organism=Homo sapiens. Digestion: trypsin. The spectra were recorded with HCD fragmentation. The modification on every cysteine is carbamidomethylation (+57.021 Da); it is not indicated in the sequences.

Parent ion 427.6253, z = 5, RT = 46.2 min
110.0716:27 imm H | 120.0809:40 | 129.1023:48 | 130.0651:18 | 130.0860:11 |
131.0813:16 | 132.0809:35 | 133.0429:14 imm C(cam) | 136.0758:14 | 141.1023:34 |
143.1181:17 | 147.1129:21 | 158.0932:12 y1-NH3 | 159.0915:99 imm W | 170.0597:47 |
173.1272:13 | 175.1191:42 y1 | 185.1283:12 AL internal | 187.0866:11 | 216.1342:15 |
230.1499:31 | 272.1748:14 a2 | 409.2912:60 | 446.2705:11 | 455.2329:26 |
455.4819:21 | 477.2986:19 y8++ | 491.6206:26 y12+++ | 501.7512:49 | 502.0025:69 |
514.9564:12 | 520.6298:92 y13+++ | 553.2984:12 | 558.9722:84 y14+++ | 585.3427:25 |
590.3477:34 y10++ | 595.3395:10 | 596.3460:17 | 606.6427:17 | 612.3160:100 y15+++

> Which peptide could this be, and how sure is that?
1) LWCN[Deamidated]SHRPELVRPALER - 0.98

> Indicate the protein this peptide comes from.
Aldo-keto reductase family 1 member C1 (AKR1C1, Q04828), residues 85 to 101.

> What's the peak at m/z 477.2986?
The peak at m/z 477.2986 is the ion y8++, which here means the last 8 residues (LVRPALER), charge 2+.